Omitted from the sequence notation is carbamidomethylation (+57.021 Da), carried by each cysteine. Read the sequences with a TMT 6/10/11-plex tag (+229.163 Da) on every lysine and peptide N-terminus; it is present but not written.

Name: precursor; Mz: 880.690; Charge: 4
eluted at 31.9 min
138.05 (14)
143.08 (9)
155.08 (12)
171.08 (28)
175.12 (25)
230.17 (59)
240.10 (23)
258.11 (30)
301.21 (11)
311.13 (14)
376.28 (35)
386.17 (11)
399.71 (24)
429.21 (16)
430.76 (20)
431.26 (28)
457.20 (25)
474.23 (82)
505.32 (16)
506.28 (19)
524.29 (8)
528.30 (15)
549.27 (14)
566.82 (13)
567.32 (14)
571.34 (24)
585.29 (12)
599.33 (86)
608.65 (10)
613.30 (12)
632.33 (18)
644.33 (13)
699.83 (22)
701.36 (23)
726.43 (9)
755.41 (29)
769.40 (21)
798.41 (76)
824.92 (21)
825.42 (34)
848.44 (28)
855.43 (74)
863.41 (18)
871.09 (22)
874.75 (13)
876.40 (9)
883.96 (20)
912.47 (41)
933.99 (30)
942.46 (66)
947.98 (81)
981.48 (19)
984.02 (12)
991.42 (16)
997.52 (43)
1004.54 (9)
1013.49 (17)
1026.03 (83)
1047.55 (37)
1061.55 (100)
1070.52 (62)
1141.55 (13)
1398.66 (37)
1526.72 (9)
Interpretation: GPSGAP[Oxidation]GPDGNKGEAGAVGAP[Oxidation]GSAGASGPGGLP[Oxidation]GER [0.75]
Fragment matches: 1061.55 is b20++, 599.33 is b5, 1026.03 is b19++, 474.23 is y4, 947.98 is b17++, 798.41 is y8, 855.43 is y9, 942.46 is y10, 1070.52 is y12, 230.17 is cleaved tag, 997.52 is b18++, 912.47 is b16++, 1398.66 is y16, 258.11 is internal GEA, 755.41 is b12++, 848.44 is b14++, 171.08 is internal P[Oxidation]G, 457.20 is y4-NH3, 175.12 is y1, 399.71 is y8++, 571.34 is a5, 240.10 is internal GEA-H2O, 701.36 is y7, 699.83 is y16++, 769.40 is b7, 883.96 is b15++, 981.48 is b9, 1013.49 is y11, 528.30 is b4, 644.33 is y6, 1141.55 is y13, 155.08 is internal GP, 386.17 is internal P[Oxidation]GSAG, 143.08 is internal P[Oxidation]G-CO, 1526.72 is y18

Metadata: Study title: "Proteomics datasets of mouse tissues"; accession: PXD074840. The sample was prepared from Mus musculus. Recorded for this sample: strain: C57BL/6N; sex: male and female mixed in TMT set. Digestion protease: trypsin. The instrument in this experiment was Orbitrap Exploris 240; ions were fragmented by HCD.